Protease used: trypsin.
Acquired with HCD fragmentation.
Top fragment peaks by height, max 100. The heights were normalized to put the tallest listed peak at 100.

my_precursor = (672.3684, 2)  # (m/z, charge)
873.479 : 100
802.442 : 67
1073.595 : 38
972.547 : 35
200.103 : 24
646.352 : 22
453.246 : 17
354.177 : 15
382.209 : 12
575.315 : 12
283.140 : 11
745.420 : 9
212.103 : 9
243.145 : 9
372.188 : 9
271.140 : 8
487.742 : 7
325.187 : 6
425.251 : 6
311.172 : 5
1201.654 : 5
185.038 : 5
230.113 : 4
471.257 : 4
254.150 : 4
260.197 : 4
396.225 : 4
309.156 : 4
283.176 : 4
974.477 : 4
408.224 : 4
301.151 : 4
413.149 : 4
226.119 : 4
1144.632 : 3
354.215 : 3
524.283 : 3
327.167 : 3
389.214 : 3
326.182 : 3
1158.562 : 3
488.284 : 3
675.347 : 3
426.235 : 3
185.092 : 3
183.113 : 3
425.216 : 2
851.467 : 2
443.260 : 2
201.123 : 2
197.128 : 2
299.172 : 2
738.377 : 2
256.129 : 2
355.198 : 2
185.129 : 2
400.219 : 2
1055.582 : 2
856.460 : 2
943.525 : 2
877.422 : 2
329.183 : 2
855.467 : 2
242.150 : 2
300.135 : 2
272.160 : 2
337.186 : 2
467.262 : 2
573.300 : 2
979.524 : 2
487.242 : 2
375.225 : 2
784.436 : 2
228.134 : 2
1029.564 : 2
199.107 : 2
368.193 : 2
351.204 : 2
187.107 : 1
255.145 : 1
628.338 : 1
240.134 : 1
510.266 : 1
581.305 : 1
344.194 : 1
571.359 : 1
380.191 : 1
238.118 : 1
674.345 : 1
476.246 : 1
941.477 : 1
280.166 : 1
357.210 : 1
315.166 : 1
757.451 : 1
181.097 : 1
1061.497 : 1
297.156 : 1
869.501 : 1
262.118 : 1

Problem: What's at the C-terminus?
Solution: R (arginine).

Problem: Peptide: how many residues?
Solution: A total of 15 residues.

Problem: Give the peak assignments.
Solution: y3 +VDR 389.214, y4 +V 488.284, y5 +S 575.315, y6 +A 646.352, y7 +V 745.420, y8 +G 802.442, y9 +A 873.479, y10 +V 972.547, y11 +T 1073.595, y12 +A 1144.632, y13 +G 1201.654, b3 +AAG 200.103, b4 +A 271.140, b5 +T 372.188, b6 +V 471.257, b11 856.460, y6-H2O 628.338, y8-H2O 784.436, y9-H2O 855.467, y11-H2O 1055.582, b5-H2O 354.177, b6-H2O 453.246, b7-H2O 524.283, b8-H2O 581.305, a4 243.145, a5 344.194, a6 443.260, internal TV-H2O 183.113, internal SV 187.107, internal TV 201.123, internal GAT-H2O 212.103, internal VAG 228.134, internal GAT 230.113, internal ATV-H2O 254.150, internal ATV 272.160, internal AGVA 299.172, internal AGAT 301.151, internal GVAS 315.166, internal GATV 329.183

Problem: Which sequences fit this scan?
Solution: {"AAGATVAGVASVVDR": "near certain, 99%"}

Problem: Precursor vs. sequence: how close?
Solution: That is an error of +1.3 ppm, since the calculated m/z is 672.3675.

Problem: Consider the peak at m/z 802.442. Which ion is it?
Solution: m/z 802.442 is due to y8, that is, the last 8 residues (GVASVVDR), charge 1+.

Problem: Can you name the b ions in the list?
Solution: b3, b4, b5, b6 and b11.